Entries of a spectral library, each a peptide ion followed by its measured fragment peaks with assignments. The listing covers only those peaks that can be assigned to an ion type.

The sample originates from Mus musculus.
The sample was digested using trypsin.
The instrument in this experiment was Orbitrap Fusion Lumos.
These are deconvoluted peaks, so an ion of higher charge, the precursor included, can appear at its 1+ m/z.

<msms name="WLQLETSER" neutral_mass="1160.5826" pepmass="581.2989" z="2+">
<masses>159.092 175.119 272.176 300.171 422.713 428.231 492.242 621.285 734.368 844.418 845.402 862.426 975.510</masses>
<heights>0.29 0.13 0.51 0.12 0.14 0.06 0.20 0.28 0.54 0.16 0.23 1.00 0.38</heights>
<annotation>"imm(W)" "y1" "a2" "b2" "y7-H2O 2+" "b3" "y4" "y5" "y6" "y7-H2O" "y7-NH3" "y7" "y8"</annotation>
</msms>
ID confidence: very high

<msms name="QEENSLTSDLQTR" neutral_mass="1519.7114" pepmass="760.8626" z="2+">
<masses>175.119 230.113 240.097 241.082 244.093 258.109 276.166 369.141 404.229 517.309 571.202 632.340 719.370 820.416 933.497 1020.531 1134.573 1246.594 1263.616</masses>
<heights>0.10 0.13 0.09 0.16 0.06 0.13 0.06 0.10 0.08 0.37 0.17 0.14 0.47 1.00 0.47 0.42 0.32 0.08 0.46</heights>
<annotation>"y1" "a2" "b2-H2O" "b2-NH3" "internal-EN" "b2" "y2" "b3-H2O" "y3" "y4" "b5-NH3" "y5" "y6" "y7" "y8" "y9" "y10" "y11-NH3" "y11"</annotation>
</msms>
ID confidence: very high